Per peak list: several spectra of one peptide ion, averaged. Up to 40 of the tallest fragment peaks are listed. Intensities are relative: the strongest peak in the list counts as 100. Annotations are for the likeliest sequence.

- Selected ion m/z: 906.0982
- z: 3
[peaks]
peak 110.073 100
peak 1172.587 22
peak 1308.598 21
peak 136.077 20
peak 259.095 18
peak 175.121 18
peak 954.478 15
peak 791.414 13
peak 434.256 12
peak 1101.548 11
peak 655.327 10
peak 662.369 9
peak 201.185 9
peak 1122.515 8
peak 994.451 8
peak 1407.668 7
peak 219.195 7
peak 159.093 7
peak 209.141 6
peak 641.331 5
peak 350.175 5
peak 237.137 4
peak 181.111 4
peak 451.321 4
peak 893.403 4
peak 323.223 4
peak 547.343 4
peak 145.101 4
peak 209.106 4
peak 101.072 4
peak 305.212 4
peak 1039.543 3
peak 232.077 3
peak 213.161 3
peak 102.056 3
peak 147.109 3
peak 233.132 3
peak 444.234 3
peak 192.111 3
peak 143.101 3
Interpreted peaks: 175.12 y1; 893.40 y7; 994.45 y8; 1122.52 y9; 1308.60 y10; 1407.67 y11; 434.26 b1; 547.34 b2; 662.37 b3; 791.41 b4; 954.48 b5; 1101.55 b6; 1172.59 b7; 655.33 b8++; 181.11 AH-CO internal; 209.11 AH internal; 209.14 HV-CO internal; 232.08 AC[+57.0215] internal; 237.14 HV internal; 101.07 imm(Q); 102.06 imm(E); 110.07 imm(H); 136.08 imm(Y); 159.09 imm(W); 305.21 whole tag
Assignment: [+304.2054]-EIDEYFAHVWQTMQAC[+57.0215]IDR [high]
Modified residues: an iTRAQ 8-plex tag on the N-terminus and carbamidomethylation on C16 | Explained intensity: 80% | Bonds covered: 13 of 18 | Source protein: L-serine dehydratase 1 (sdaA, P16095) | Residues: 204-222 | Taxon: Escherichia coli

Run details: Derived from Escherichia coli. Acquired with HCD fragmentation.